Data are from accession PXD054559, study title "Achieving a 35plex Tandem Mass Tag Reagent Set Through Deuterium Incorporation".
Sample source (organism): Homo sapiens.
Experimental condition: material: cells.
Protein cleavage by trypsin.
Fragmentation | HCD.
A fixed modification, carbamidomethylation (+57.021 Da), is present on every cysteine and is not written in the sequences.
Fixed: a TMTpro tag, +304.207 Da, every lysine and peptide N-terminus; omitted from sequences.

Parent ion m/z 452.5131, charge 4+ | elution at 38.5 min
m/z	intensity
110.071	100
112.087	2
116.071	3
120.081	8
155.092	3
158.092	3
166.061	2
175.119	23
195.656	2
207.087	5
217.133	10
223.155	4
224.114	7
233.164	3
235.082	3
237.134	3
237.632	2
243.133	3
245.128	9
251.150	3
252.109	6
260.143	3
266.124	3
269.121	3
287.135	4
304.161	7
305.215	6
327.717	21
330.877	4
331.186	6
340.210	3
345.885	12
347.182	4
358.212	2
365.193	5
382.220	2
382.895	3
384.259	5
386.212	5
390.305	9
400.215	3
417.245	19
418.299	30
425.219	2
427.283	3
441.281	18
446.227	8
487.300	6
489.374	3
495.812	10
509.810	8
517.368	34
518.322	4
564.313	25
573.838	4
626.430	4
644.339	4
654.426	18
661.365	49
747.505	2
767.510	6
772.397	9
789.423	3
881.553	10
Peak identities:
- 175.119: y1 +R
- 304.161: y2 +E
- 417.245: y3 +L
- 564.313: y4 +F
- 661.365: y5 +P
- 331.186: y5(2+)
- 789.423: y6 +Q
- 418.299: b1 +I
- 517.368: b2 +V
- 654.426: b3 +H
- 327.717: b3(2+)
- 767.510: b4 +I
- 384.259: b4(2+)
- 881.553: b5 +N
- 441.281: b5(2+)
- 509.810: b6(2+) +H
- 340.210: b6(3+)
- 573.838: b7(2+) +Q
- 382.895: b7(3+)
- 158.092: y1-NH3
- 287.135: y2-NH3
- 400.215: y3-NH3
- 644.339: y5-NH3
- 772.397: y6-NH3
- 386.212: y6-H2O(2+)
- 390.305: a1
- 489.374: a2
- 626.430: a3
- 217.133: internal PF-CO
- 223.155: internal HI-CO
- 224.114: internal NH-CO
- 237.134: internal VH
- 243.133: internal LE
- 245.128: internal PF
- 251.150: internal HI
- 252.109: internal NH
- 266.124: internal HQ
- 358.212: internal PFL
- 365.193: internal HIN
- 110.071: Imm-H
- 112.087: Imm-R-NH3
- 120.081: Imm-F
- 305.215: whole tag
Match: IVHINHQPFLER, probability 99%
Elemental formula: C77[13C]7H132N22[15N]2O20; Precursor error: +0.4 ppm; Intensity explained: 85%; Cleavages seen: 11 of 11; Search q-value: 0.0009; Protein's organism: Homo sapiens; Observed mass: 1806.023 Da; Termini: one end was not made by the enzyme